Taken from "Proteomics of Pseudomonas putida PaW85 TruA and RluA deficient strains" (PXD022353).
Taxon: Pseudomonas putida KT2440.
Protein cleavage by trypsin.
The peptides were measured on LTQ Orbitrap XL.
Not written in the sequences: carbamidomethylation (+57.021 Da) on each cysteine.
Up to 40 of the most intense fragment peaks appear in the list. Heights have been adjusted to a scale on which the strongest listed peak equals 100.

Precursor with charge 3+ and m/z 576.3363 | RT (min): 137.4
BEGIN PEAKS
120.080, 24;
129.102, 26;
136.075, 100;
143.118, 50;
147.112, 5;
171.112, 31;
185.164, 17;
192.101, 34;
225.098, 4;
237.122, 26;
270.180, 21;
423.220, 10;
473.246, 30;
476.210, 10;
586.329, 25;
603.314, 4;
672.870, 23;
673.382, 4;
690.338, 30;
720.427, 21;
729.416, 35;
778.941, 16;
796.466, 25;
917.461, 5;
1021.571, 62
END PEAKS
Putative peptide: GLVLVSHPQPLLGGSPR
How sure: fairly confident, 90%
Mods: none
Calculated mass: 1725.9890 Da
Cleavages seen: 7 of 16
Protein's organism: Pseudomonas putida
Observed mass: 1725.987 Da
Peak assignments:
BEGIN PEAKS
120.080, 24 = none;
129.102, 26 = none;
136.075, 100 = none;
143.118, 50 = a(2);
147.112, 5 = none;
171.112, 31 = b(2);
185.164, 17 = none;
192.101, 34 = none;
225.098, 4 = SH internal;
237.122, 26 = none;
270.180, 21 = b(3);
423.220, 10 = none;
473.246, 30 = y(5);
476.210, 10 = none;
586.329, 25 = y(6);
603.314, 4 = none;
672.870, 23 = y(13)++;
673.382, 4 = none;
690.338, 30 = none;
720.427, 21 = none;
729.416, 35 = y(14)++;
778.941, 16 = y(15)++;
796.466, 25 = y(8);
917.461, 5 = none;
1021.571, 62 = y(10)
END PEAKS